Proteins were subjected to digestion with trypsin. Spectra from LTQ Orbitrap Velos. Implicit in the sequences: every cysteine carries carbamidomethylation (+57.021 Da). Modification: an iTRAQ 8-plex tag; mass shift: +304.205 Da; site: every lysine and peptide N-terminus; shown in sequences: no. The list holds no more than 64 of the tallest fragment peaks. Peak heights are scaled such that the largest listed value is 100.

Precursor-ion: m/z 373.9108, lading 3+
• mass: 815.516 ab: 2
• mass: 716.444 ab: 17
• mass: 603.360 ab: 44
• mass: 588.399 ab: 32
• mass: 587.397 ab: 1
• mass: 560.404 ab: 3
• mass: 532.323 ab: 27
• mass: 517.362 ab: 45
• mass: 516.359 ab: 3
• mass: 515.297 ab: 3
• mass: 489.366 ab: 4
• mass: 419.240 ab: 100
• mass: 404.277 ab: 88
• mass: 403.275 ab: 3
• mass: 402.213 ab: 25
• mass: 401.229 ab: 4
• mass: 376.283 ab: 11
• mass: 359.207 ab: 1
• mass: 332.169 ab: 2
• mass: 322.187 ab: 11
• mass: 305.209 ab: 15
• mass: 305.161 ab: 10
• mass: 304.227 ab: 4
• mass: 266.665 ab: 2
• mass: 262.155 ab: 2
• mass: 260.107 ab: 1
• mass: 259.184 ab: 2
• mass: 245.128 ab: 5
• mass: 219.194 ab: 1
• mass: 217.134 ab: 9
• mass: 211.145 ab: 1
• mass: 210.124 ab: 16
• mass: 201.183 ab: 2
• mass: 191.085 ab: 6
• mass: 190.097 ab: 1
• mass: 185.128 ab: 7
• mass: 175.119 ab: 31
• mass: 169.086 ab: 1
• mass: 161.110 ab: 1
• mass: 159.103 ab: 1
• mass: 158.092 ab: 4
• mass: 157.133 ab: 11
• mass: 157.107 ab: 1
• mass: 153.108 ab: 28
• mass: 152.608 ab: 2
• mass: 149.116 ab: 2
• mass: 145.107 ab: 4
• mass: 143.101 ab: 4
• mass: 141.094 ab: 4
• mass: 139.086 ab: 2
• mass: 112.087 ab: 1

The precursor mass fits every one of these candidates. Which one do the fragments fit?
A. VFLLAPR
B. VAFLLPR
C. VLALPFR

Answer: C, VLALPFR.

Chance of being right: 0.99
Annotated peaks: 112.087 [immonium R-NH3], 157.107 [y1-H2O], 157.133 [internal LA-CO], 158.092 [y1-NH3], 175.119 [y1], 185.128 [internal LA], 210.124 [y3^2], 211.145 [internal LP], 217.134 [internal PF-CO], 245.128 [internal PF], 266.665 [y4^2], 305.161 [y2-NH3], 322.187 [y2], 376.283 [a1], 401.229 [y3-H2O], 402.213 [y3-NH3], 404.277 [b1], 419.240 [y3], 489.366 [a2], 515.297 [y4-NH3], 517.362 [b2], 532.323 [y4], 560.404 [a3], 588.399 [b3], 603.360 [y5], 716.444 [y6]